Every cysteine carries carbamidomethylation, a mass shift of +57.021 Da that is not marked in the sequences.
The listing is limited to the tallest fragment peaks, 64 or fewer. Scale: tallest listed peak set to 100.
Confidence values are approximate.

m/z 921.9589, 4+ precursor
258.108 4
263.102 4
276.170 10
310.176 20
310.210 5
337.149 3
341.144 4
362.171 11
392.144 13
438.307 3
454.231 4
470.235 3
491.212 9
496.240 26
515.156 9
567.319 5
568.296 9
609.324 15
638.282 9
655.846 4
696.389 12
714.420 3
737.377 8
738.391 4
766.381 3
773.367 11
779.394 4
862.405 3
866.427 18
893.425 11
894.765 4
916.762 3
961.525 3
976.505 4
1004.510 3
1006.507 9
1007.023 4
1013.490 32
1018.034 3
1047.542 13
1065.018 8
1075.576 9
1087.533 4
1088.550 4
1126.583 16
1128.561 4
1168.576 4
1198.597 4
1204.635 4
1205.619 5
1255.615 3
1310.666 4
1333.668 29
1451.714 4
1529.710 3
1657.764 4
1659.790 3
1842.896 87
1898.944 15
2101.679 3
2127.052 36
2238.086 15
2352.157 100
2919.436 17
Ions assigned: y(2) 310.176; y(4) 496.240; y(5) 609.324; y(6) 737.377; y(7) 866.427; y(8) 1013.490; y(9) 1126.583; y(10) 1255.615; y(12) 1529.710; y(13) 1657.764; y(14)++ 893.425; y(15) 1898.944; y(16)++ 1006.507; y(17) 2127.052; y(19) 2352.157; y(24) 2919.436; b(3) 362.171; b(4) 491.212; b(5) 638.282; b(6) 766.381; b(8) 976.505; b(9) 1075.576; b(10) 1204.635; b(11) 1333.668; y(18)-NH3 2238.086; y(24)-NH3++ 1451.714; internal EQ 258.108; internal FD 263.102; internal FK 276.170; internal PLV 310.210; internal PQN(+0.98) 341.144; internal FDE 392.144; internal KPLV 438.307; internal PQN(+0.98)L 454.231; internal PLVEE 568.296
Top candidate: VFDEFKPLVEEPQN(+0.98)LIKQNCELFEQLGEYK
Certainty: 80%
Not ruled out: VFDEFKPLVEEPQ(+0.98)NLIKQNCELFEQLGEYK 15%
Protein match: Albumin (ALB, P02768)
Protein positions: 397-426
Taxon: Homo sapiens
Observed mass: 3683.806 Da

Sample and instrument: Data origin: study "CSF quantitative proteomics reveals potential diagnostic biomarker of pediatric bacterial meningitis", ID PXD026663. The sample originates from Homo sapiens. Experimental condition: material: cerebrospinal fluid. Peptides were produced with trypsin as the protease. Source instrument: Q Exactive. Multiply charged fragments may be listed at their singly charged m/z, since the data were charge-deconvoluted.